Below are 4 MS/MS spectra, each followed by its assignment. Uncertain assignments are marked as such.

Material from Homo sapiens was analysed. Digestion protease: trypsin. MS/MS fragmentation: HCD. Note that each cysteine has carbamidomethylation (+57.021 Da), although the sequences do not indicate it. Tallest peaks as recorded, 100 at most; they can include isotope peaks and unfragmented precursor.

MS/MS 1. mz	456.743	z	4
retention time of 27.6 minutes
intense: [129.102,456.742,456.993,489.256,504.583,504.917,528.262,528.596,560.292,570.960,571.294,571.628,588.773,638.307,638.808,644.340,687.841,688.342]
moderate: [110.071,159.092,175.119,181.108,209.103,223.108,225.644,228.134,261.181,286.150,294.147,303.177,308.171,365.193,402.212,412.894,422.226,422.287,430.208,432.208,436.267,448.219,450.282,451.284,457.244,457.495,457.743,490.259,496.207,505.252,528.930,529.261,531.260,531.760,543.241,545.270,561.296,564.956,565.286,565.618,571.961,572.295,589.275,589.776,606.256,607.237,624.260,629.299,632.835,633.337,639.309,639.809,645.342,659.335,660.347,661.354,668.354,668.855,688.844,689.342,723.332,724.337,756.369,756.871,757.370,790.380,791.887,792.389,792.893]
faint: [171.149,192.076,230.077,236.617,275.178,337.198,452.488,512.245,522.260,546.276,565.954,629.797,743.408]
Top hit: LKAHVVDRDTEAWQR
Chance of being right: 99%
Molecular formula: C79H126N26O24
Labelled peaks:
175.119,y1
303.177,y2
489.256,y3
560.292,y4
790.380,y6
531.260,y8^2+
588.773,y9^2+
638.307,y10^2+
687.841,y11^2+
756.369,y12^2+
504.583,y12^3+
791.887,y13^2+
528.262,y13^3+
570.960,y14^3+
450.282,b4
225.644,b4^2+
275.178,b5^2+
632.835,b11^2+
422.226,b11^3+
668.354,b12^2+
286.150,y2-17
236.617,y3-17^2+
629.299,y10-18^2+
422.287,a4
452.488,precursor-17^4+
456.742,precursor^4+
181.108,AH-28 internal
209.103,AH internal
308.171,AHV internal
337.198,KAH internal
436.267,KAHV internal
110.071,Imm-H
159.092,Imm-W
451.284,b4 13C
456.993,precursor^4+ 13C
457.244,precursor^4+ 13C2
457.495,precursor^4+ 13C3
490.259,y3 13C
504.917,y12^3+ 13C
505.252,y12^3+ 13C2
528.596,y13^3+ 13C
528.930,y13^3+ 13C2
529.261,y13^3+ 13C3
531.760,y8^2+ 13C
561.296,y4 13C
571.294,y14^3+ 13C
571.628,y14^3+ 13C2
571.961,y14^3+ 13C3
589.275,y9^2+ 13C
589.776,y9^2+ 13C2
629.797,y10-18^2+ 13C
633.337,b11^2+ 13C
638.808,y10^2+ 13C
639.309,y10^2+ 13C2
639.809,y10^2+ 13C3
668.855,b12^2+ 13C
688.342,y11^2+ 13C
688.844,y11^2+ 13C2
689.342,y11^2+ 13C3
756.871,y12^2+ 13C
757.370,y12^2+ 13C2
792.389,y13^2+ 13C
792.893,y13^2+ 13C2

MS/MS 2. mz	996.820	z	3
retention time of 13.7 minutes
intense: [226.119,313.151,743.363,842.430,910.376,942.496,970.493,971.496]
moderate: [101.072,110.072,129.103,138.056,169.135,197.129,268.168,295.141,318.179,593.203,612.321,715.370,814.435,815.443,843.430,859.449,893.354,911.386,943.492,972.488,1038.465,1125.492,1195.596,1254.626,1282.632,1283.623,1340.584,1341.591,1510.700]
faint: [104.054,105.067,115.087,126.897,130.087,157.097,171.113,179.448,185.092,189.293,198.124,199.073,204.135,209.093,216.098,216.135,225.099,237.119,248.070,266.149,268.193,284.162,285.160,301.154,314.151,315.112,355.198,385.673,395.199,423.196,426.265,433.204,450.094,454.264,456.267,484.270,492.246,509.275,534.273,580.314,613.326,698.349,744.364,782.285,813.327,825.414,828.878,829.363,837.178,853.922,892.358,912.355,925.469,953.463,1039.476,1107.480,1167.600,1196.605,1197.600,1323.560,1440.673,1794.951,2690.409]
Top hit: RQAQQMVQPQSPVAVSQSKPGCYDNGK
Chance of being right: 99%
Molecular formula: C124H202N40O42S2
Labelled peaks:
204.135,y2
318.179,y3
433.204,y4
813.327,y7
910.376,y8
1038.465,y9
1125.492,y10
1340.584,y12
1510.700,y14
853.922,y16^2+
484.270,b4
612.321,b5
743.363,b6
842.430,b7
970.493,b8
534.273,b9^2+
1195.596,b10
1282.632,b11
129.103,y1-18
130.087,y1-17
301.154,y3-17
892.358,y8-18
893.354,y8-17
1107.480,y10-18
1323.560,y12-17
825.414,b7-17
953.463,b8-17
859.449,b16-18^2+
456.267,a4
715.370,a6
814.435,a7
942.496,a8
1167.600,a10
157.097,SP-28 internal
169.135,PV-28 internal
171.113,VA internal
185.092,SP internal
197.129,PV internal
198.124,QP-28 internal
216.098,QS internal
216.135,SK internal
226.119,QP internal
266.149,SPV-18 internal
268.168,PVA internal
284.162,SPV internal
295.141,PQS-18 internal
313.151,PQS internal
315.112,PGC internal
355.198,SPVA internal
454.264,PVAVS internal
509.275,PQSPV internal
593.203,PGCYD internal
101.072,Imm-Q
104.054,Imm-M
314.151,PQS internal 13C
613.326,b5 13C
744.364,b6 13C
815.443,a7 13C
843.430,b7 13C
911.386,y8 13C
943.492,a8 13C
971.496,b8 13C
1039.476,y9 13C
1196.605,b10 13C
1197.600,b10 13C2
1341.591,y12 13C

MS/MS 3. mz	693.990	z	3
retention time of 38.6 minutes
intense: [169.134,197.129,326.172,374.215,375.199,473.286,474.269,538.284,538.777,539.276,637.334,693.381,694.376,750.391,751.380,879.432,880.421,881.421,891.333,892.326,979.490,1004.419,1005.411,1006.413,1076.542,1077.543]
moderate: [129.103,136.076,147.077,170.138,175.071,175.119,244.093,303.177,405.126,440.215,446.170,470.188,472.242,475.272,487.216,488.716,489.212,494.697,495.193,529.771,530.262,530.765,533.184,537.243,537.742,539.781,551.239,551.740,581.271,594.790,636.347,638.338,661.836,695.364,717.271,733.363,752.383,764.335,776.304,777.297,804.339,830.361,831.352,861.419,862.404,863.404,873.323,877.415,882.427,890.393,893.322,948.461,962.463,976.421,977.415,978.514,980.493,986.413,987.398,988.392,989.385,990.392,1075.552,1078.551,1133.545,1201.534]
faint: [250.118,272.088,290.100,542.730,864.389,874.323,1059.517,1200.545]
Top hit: SSDDQKDDIPVEN[Deamidated]YVAQR
Chance of being right: 75%
Not ruled out: SSDDQKDDIPVENYVAQR isolated at M+1, 20%
The 1 Da shift has two readings: isotope or deamidation.
Labelled peaks (best match):
175.119,y1
303.177,y2
374.215,y3
473.286,y4
636.347,y5
751.380,y6
880.421,y7
979.490,y8
1076.542,y9
538.777,y9^2+
175.071,b2
290.100,b3
405.126,b4
533.184,b5
776.304,b7
891.333,b8
446.170,b8^2+
1004.419,b9
551.239,b10^2+
1200.545,b11
804.339,b14^2+
862.404,y7-18
962.463,y8-17
1059.517,y9-17
529.771,y9-18^2+
530.262,y9-17^2+
272.088,b3-18
873.323,b8-18
986.413,b9-18
987.398,b9-17
542.730,b10-17^2+
147.077,a2
976.421,a9
169.134,PV-28 internal
197.129,PV internal
244.093,DQ internal
326.172,DIP internal
472.242,KDDI internal
487.216,DDQK internal
136.076,Imm-Y
170.138,PV-28 internal 13C
530.765,y9-17^2+ 13C
539.276,y9^2+ 13C
539.781,y9^2+ 13C2
551.740,b10^2+ 13C
752.383,y6 13C
863.404,y7-18 13C
874.323,b8-18 13C
881.421,y7 13C
882.427,y7 13C2
980.493,y8 13C
1077.543,y9 13C
1078.551,y9 13C2

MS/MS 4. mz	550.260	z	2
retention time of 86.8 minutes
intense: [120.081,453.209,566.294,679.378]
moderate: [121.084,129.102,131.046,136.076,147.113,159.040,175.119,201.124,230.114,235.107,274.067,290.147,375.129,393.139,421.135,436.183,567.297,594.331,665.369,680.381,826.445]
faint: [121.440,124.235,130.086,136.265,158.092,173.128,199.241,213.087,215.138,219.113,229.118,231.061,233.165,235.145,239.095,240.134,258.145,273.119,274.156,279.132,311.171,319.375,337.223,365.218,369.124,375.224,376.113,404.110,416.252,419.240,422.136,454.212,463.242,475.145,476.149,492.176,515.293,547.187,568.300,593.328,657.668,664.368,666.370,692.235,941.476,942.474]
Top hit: [Carbamyl]-DDFLIYDR
Chance of being right: 90%
Molecular formula: C49H70N12O17
Labelled peaks:
175.119,y1
290.147,y2
453.209,y3
566.294,y4
679.378,y5
826.445,y6
941.476,y7
159.040,b1
274.067,b2
421.135,b3
158.092,y1-17
273.119,y2-17
436.183,y3-17
131.046,a1
393.139,a3
120.081,Imm-F
136.076,Imm-Y
121.084,Imm-F 13C
422.136,b3 13C
454.212,y3 13C
567.297,y4 13C
568.300,y4 13C2
680.381,y5 13C
942.474,y7 13C